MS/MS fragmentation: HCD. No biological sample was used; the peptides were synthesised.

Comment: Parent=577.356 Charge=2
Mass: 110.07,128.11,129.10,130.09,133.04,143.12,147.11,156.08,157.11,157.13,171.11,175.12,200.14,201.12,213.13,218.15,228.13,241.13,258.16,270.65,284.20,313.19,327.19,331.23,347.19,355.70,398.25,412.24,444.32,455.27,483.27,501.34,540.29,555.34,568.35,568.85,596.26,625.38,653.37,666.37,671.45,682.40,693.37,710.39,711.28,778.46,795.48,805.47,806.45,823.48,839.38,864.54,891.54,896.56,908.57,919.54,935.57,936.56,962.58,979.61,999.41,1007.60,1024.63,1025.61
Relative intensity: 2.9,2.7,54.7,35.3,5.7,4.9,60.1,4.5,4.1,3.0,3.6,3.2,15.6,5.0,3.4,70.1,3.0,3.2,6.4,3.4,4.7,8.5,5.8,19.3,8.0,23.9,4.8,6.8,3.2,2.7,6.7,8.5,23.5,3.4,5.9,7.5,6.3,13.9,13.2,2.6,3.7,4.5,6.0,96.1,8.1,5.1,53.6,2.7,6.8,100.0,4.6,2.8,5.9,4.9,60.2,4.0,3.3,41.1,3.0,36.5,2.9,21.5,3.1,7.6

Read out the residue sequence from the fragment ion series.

From precursor m/z 577.356 and charge 2+, the neutral mass comes to 1152.697 Da.

y-ion series, C-terminus onward, starting at 19.018 (water plus a proton):
y1 147.11: +128.09 = K
y2 218.15: +71.04 = A
y3 331.23: +113.08 = L/I
y4 444.32: +113.09 = L/I
y5 501.34: +57.02 = G
y7 671.45: +170.11 = a gap (could be A + V, or G + L/I, in either order)
y9 896.56: +225.11 = a gap (could be P + Q, in either order)
Last y ion to MH+: 257.14 = a gap (could be E + K, or R + T, in either order)

With a proton (1.007) as the starting point, the b ladder from the N-terminus reads:
b2 258.16: +257.15 = a gap (could be E + K, or R + T, in either order)
b4 483.27: +225.11 = a gap (could be P + Q, in either order)
b5 540.29: +57.02 = G
b6 653.37: +113.08 = L/I
b7 710.39: +57.02 = G
b8 823.48: +113.09 = L/I
b9 936.56: +113.08 = L/I
b10 1007.60: +71.04 = A
From the last b ion up to MH+ less water: 128.09 = K

The steps fix <gap 257.15><gap 225.11>GLGLLAK, where a mass stands for residues that they leave open. L stands for leucine or isoleucine, which have the same mass.

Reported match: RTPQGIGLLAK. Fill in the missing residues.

RT accounts for the 257.15 gap (calc. 257.149).
PQ accounts for the 225.11 gap (calc. 225.111).
Its calculated mass is 1152.698 Da, and the precursor gives 1152.697.

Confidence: 0.99
What each peak is: 147.11 y1; 218.15 y2; 331.23 y3; 444.32 y4; 501.34 y5; 671.45 y7; 896.56 y9; 258.16 b2; 483.27 b4; 540.29 b5; 270.65 b5++; 653.37 b6; 327.19 b6++; 710.39 b7; 355.70 b7++; 823.48 b8; 412.24 b8++; 936.56 b9; 1007.60 b10; 129.10 y1-H2O; 130.09 y1-NH3; 200.14 y2-H2O; 201.12 y2-NH3; 241.13 b2-NH3; 693.37 b7-NH3; 347.19 b7-NH3++; 805.47 b8-H2O; 806.45 b8-NH3; 919.54 b9-NH3; 455.27 a4; 625.38 a6; 682.40 a7; 795.48 a8; 908.57 a9; 979.61 a10; 568.35 precursor-H2O++; 568.85 precursor-NH3++; 143.12 int GI-CO; 171.11 int GI; 228.13 int GIG; 284.20 int IGL